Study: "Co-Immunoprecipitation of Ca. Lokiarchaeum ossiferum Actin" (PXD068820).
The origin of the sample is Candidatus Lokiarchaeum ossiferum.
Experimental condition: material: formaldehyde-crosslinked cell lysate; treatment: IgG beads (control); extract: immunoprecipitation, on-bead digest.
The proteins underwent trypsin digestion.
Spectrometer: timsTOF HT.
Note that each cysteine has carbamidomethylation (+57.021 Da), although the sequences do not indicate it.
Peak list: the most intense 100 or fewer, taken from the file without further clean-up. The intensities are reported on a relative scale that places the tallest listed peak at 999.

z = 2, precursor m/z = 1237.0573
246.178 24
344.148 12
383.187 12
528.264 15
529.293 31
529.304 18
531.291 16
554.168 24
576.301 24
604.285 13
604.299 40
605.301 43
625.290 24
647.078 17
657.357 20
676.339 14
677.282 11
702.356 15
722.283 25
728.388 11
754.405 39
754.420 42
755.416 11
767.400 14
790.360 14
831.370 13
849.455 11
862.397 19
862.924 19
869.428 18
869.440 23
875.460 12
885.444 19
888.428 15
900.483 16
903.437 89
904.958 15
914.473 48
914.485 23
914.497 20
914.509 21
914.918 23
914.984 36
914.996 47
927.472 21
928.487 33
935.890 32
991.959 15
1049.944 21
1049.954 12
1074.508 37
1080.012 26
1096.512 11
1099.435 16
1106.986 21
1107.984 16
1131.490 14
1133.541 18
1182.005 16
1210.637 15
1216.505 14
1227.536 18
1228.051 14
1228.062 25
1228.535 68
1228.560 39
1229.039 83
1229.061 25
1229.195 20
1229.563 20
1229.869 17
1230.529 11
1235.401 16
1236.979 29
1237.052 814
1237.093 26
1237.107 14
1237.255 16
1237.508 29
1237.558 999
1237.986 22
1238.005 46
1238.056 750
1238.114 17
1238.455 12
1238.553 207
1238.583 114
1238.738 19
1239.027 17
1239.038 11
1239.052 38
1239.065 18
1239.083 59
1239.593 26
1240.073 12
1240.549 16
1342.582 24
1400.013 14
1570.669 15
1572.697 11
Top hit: IFDDIGELGNGDNEDDPQPDAVK
Match probability: 99%
Calculated mass: 2472.0929 Da; Share of listed intensity explained: 30%; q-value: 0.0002; Protein match: Ribophorin 1 superfamily protein (NEF87_004444, A0ABY6HXA6); Location: 290-312; Taxon: Candidatus Lokiarchaeum; Neutral mass: 2472.100 Da
Peak identities:
246.178: y2
529.293: y5
576.301: a5
604.299: b5
657.357: y6
754.405: y7
755.416: y7 isotope
790.360: b7
869.440: y8
885.444: b8-H2O
903.437: b8
991.959: y19++
1074.508: b10
1106.986: y21++
1227.536: y11
1228.062: parent-H2O++
1228.535: parent-NH3++
1228.560: parent-H2O++ isotope
1229.039: parent-NH3++ isotope
1229.061: parent-H2O++ 2nd isotope
1229.563: parent-H2O++ 3rd isotope
1237.052: parent++
1342.582: y12
1570.669: y15